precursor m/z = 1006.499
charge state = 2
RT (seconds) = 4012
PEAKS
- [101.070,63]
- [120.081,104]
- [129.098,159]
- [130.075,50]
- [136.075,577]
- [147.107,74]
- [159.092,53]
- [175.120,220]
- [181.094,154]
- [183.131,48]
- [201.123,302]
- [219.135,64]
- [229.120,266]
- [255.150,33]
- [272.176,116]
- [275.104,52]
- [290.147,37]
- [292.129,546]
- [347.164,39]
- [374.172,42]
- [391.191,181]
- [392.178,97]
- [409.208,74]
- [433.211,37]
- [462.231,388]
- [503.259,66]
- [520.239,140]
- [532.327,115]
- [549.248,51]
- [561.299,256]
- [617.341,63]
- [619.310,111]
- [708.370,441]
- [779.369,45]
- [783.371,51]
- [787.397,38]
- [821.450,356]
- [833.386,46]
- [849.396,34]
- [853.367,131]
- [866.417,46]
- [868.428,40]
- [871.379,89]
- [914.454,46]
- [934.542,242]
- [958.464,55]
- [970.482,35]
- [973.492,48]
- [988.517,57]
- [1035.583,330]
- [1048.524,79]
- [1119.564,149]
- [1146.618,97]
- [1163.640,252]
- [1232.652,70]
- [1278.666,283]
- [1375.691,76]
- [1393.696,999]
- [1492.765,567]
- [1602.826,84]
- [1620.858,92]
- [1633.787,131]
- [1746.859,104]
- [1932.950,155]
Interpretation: DIYQVDDQTLLFVATDR (confidence 0.99)
PTMs: none | Formula: C89H138N22O31 | Calculated mass: 2010.9898 Da | Share of listed intensity explained: 72% | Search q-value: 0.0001 | Observed mass: 2010.983 Da
Assigned peaks: 101.070 (immonium Q); 120.081 (immonium F); 136.075 (immonium Y); 175.120 (y1); 201.123 (a2); 229.120 (b2); 290.147 (y2); 292.129 (int. YQ); 374.172 (b3-H2O); 391.191 (y3); 392.178 (b3); 462.231 (y4); 520.239 (b4); 561.299 (y5); 619.310 (b5); 708.370 (y6); 821.450 (y7); 934.542 (y8); 1035.583 (y9); 1146.618 (y10-NH3); 1163.640 (y10); 1278.666 (y11); 1375.691 (y12-H2O); 1393.696 (y12); 1492.765 (y13); 1602.826 (y14-H2O)

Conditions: The proteins underwent trypsin digestion.